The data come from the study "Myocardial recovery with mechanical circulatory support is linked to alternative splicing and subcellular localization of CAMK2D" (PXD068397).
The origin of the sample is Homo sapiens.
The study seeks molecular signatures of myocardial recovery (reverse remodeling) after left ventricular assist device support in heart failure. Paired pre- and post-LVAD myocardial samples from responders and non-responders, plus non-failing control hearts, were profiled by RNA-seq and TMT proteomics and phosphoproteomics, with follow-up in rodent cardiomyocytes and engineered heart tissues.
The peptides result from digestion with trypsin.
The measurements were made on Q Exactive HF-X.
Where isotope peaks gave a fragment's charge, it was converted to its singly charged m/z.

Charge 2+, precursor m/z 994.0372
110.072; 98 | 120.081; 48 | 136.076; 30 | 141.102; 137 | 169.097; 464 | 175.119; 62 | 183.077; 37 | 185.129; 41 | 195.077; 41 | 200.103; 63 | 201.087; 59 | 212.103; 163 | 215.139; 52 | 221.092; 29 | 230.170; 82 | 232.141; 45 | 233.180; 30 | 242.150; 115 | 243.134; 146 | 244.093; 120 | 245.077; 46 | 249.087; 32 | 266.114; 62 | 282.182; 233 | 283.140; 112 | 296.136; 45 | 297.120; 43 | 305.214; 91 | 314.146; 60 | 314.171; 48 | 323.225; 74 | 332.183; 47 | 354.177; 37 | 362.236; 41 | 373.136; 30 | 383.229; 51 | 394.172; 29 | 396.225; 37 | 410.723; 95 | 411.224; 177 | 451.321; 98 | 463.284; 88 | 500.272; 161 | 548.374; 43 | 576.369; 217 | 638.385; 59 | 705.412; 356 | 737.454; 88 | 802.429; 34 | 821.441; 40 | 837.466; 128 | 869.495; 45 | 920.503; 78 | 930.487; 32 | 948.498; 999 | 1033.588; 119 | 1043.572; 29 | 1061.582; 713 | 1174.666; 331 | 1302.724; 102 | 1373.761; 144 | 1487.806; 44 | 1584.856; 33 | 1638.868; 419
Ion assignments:
y3 +LEA 332.183
y5 +PA 500.272
b1 +[+304.2071]-G 362.236
b2 +T 463.284
b3 +L 576.369
b4 +E 705.412
b6 +DQ 948.498
b7 +I 1061.582
b8 +I 1174.666
b9 +Q 1302.724
b10 +A 1373.761
b11 +N 1487.806
b12 +P 1584.856
y2-H2O 201.087
y3-H2O 314.171
b5-H2O 802.429
b6-H2O 930.487
b7-H2O 1043.572
b13-NH3 1638.868
a3 548.374
a6 920.503
a7 1033.588
int(PA-CO) 141.102
int(PA) 169.097
int(AL) 185.129
int(QA) 200.103
int(NP) 212.103
int(TL) 215.139
int(QI) 242.150
int(LE) 243.134
int(DQ) 244.093
int(ED) 245.077
int(PAL) 282.182
int(ANP) 283.140
int(QAN) 314.146
int(ANPA) 354.177
int(EDQ) 373.136
int(NPAL) 396.225
int(PALE) 411.224
whole tag 305.214
Best match: [+304.2071]-GTLEDQIIQANPALEA, probability 99%
Elemental formula: C80[13C]7H144N20[15N]2O30
Precursor mass error: +0.2 ppm
Intensity explained: 82%
Measured neutral mass: 1986.060 Da
Cleavage: one end was not made by the enzyme